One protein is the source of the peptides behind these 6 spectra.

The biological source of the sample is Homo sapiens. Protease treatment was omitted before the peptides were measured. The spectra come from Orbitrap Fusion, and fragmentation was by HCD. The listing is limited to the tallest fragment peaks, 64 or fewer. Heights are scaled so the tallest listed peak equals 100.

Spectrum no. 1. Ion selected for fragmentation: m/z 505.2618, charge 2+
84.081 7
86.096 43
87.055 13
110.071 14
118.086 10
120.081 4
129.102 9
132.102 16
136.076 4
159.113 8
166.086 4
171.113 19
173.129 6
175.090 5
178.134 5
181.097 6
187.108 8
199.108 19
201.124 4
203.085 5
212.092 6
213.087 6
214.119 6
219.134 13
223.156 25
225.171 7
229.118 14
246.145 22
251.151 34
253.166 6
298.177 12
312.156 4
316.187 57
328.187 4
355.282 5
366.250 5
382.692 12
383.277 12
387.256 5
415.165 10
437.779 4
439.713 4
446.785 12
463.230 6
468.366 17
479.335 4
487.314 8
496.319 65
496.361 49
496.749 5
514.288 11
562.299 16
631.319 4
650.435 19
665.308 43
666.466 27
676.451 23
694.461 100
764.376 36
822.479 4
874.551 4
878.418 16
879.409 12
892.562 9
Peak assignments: 132.102 [y_1 +L], 246.145 [y_2 +N], 251.151 [b_2 +HL], 463.230 [b_4 +PD], 562.299 [b_5 +V], 665.308 [b_6 +C], 764.376 [b_7 +V], 382.692 [b_7²⁺], 878.418 [b_8 +N], 439.713 [b_8²⁺], 229.118 [y_2-NH3], 328.187 [y_3-NH3], 223.156 [a_2], 496.749 [precursor-NH3²⁺], 312.156 [int PDV], 415.165 [int PDVC], 86.096 [Imm-L/I], 87.055 [Imm-N], 110.071 [Imm-H]
Call: HLPDVCVNL [0.99]
Probable co-eluting peptide: RLLLPTPTV, 2+, precursor 505.32. Ions: 118.086 [y_1], 219.134 [y_2], 316.187 [y_3], 383.277 [b_3], 496.361 [b_4], 514.288 [y_5], 694.461 [b_6], 892.562 [b_8]

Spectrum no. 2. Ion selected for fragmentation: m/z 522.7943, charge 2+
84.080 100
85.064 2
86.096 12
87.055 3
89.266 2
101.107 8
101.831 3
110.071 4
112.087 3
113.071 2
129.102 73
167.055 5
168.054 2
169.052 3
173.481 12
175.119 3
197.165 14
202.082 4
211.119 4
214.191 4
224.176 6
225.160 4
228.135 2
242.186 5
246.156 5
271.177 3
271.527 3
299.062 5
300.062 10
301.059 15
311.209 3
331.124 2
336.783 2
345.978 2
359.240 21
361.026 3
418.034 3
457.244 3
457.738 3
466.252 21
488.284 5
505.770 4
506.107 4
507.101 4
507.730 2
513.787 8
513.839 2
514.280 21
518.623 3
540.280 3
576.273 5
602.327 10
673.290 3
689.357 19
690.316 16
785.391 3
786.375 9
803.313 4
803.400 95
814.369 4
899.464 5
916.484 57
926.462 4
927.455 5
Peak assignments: 359.240 [y_3 +ARL], 488.284 [y_4 +E], 602.327 [y_5 +N], 689.357 [y_6 +S], 803.400 [y_7 +N], 916.484 [y_8 +L], 242.186 [b_2 +KL], 457.244 [b_8²⁺], 271.177 [y_2-NH3], 785.391 [y_7-H2O], 786.375 [y_7-NH3], 899.464 [y_8-NH3], 224.176 [b_2-H2O], 225.160 [b_2-NH3], 540.280 [b_5-NH3], 101.107 [a_1], 214.191 [a_2], 513.787 [precursor-H2O²⁺], 514.280 [precursor-NH3²⁺], 202.082 [int NS], 228.135 [int LN], 331.124 [int SNE], 84.080 [Imm-K-NH3], 86.096 [Imm-L/I], 87.055 [Imm-N], 112.087 [Imm-R-NH3]
Call: KLNSNEARL [0.99]

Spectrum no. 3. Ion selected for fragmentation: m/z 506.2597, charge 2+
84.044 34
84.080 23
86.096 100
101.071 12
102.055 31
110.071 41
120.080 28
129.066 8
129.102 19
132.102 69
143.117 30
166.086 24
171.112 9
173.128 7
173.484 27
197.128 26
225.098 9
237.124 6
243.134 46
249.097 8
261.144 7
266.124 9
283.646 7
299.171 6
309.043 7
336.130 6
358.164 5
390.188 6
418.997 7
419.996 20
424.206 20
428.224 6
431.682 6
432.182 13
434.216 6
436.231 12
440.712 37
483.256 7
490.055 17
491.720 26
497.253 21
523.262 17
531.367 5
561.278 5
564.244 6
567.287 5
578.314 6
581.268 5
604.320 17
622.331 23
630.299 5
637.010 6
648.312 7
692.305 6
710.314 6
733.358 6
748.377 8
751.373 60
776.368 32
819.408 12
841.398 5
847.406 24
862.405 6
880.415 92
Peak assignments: 132.102 [y_1 +I], 261.144 [y_2 +E], 390.188 [y_3 +E], 841.398 [y_7], 171.112 [b_2 +AV], 299.171 [b_3 +Q], 436.231 [b_4 +H], 523.262 [b_5 +S], 622.331 [b_6 +V], 751.373 [b_7 +E], 880.415 [b_8 +E], 440.712 [b_8²⁺], 243.134 [y_2-H2O], 604.320 [b_6-H2O], 733.358 [b_7-H2O], 862.405 [b_8-H2O], 143.117 [a_2], 497.253 [precursor-H2O²⁺], 225.098 [int HS], 266.124 [int QH], 358.164 [int VEE], 84.044 [Imm-E-H2O], 86.096 [Imm-L/I], 101.071 [Imm-Q], 102.055 [Imm-E], 110.071 [Imm-H]
Call: AVQHSVEEI [0.99]

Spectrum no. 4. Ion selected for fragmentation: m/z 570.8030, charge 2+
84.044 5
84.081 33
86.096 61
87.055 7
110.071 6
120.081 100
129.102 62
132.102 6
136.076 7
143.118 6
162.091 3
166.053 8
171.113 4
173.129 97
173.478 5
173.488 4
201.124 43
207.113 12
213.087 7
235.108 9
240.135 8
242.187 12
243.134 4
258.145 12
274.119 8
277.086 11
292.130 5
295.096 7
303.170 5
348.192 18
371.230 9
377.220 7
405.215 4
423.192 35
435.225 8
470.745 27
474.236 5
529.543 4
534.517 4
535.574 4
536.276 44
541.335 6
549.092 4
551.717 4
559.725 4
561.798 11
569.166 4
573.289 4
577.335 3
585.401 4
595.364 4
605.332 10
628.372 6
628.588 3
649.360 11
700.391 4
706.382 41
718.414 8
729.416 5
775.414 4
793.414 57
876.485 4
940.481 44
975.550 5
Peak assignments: 166.053 [y_1 +M(ox)], 295.096 [y_2 +E], 423.192 [y_3 +K], 536.276 [y_4 +L], 649.360 [y_5 +I], 706.382 [y_6 +G], 793.414 [y_7 +S], 940.481 [y_8 +F], 470.745 [y_8²⁺], 201.124 [b_2 +SL], 348.192 [b_3 +F], 435.225 [b_4 +S], 605.332 [b_6 +GI], 718.414 [b_7 +L], 975.550 [b_9 +KE], 277.086 [y_2-H2O], 729.416 [y_7-CH4SO], 876.485 [y_8-CH4SO], 474.236 [b_5-H2O], 173.129 [a_2], 577.335 [a_6], 561.798 [precursor-H2O²⁺], 143.118 [int GI-CO], 171.113 [int GI], 207.113 [int FS-CO], 235.108 [int FS], 240.135 [int KE-H2O], 242.187 [int LK], 258.145 [int KE], 274.119 [int FSG-H2O], 292.130 [int FSG], 371.230 [int LKE], 405.215 [int LFSG], 84.044 [Imm-E-H2O], 84.081 [Imm-K-NH3], 86.096 [Imm-L/I], 120.081 [Imm-F]
Call: SLFSGILKEM(ox) [0.99]

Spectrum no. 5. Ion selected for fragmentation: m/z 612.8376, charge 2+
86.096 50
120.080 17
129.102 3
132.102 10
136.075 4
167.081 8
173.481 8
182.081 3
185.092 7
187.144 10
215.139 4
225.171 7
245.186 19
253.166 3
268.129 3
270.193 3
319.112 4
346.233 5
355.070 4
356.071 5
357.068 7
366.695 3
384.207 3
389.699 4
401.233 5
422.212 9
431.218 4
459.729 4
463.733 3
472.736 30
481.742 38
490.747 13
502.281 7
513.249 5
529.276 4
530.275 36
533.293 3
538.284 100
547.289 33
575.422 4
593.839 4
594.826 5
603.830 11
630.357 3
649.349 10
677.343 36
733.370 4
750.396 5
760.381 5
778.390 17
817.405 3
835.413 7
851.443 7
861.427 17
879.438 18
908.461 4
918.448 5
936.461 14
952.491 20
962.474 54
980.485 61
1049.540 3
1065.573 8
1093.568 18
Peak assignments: 132.102 [y_1 +L], 245.186 [y_2 +L], 346.233 [y_3 +T], 270.193 [b_2 +RI], 401.233 [b_3 +M], 530.275 [b_4 +E], 677.343 [b_5 +F], 778.390 [b_6 +T], 389.699 [b_6²⁺], 879.438 [b_7 +T], 980.485 [b_8 +T], 490.747 [b_8²⁺], 1093.568 [b_9 +L], 547.289 [b_9²⁺], 253.166 [b_2-NH3], 384.207 [b_3-NH3], 513.249 [b_4-NH3], 760.381 [b_6-H2O], 861.427 [b_7-H2O], 431.218 [b_7-H2O²⁺], 962.474 [b_8-H2O], 481.742 [b_8-H2O²⁺], 538.284 [b_9-H2O²⁺], 502.281 [a_4], 649.349 [a_5], 750.396 [a_6], 851.443 [a_7], 952.491 [a_8], 1065.573 [a_9], 603.830 [precursor-H2O²⁺], 187.144 [int TL-CO], 215.139 [int TL], 86.096 [Imm-L/I], 120.080 [Imm-F]
Call: RIMEFTTTLL [0.99]

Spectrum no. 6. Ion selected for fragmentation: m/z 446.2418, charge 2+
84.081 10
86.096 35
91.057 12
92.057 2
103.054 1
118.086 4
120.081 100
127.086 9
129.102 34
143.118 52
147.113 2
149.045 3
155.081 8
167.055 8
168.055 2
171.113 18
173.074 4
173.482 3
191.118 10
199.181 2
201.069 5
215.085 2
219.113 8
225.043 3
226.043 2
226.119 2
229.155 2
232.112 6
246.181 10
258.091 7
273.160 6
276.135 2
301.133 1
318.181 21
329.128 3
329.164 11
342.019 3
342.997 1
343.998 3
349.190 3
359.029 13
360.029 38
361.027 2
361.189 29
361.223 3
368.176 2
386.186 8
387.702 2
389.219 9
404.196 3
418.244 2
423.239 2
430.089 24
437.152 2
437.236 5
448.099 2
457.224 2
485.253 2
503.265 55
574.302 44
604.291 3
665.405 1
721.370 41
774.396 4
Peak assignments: 118.086 [y_1 +V], 246.181 [y_2 +K], 349.190 [y_3 +C], 503.265 [y_5 +GP], 574.302 [y_6 +A], 721.370 [y_7 +F], 361.189 [y_7²⁺], 171.113 [b_2 +GL], 318.181 [b_3 +F], 389.219 [b_4 +A], 774.396 [b_8], 387.702 [b_8²⁺], 229.155 [y_2-NH3], 143.118 [a_2], 361.223 [a_4], 437.236 [precursor-H2O²⁺], 127.086 [int GP-CO], 155.081 [int GP], 173.074 [int PC-CO], 191.118 [int FA-CO], 201.069 [int PC], 219.113 [int FA], 226.119 [int AGP], 232.112 [int CK], 258.091 [int GPC], 276.135 [int FAG], 329.128 [int AGPC], 329.164 [int PCK], 386.186 [int GPCK], 84.081 [Imm-K-NH3], 86.096 [Imm-L/I], 120.081 [Imm-F]
Call: GLFAGPCKV [0.99]

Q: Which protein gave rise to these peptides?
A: DNA-dependent protein kinase catalytic subunit (PRKDC, P78527).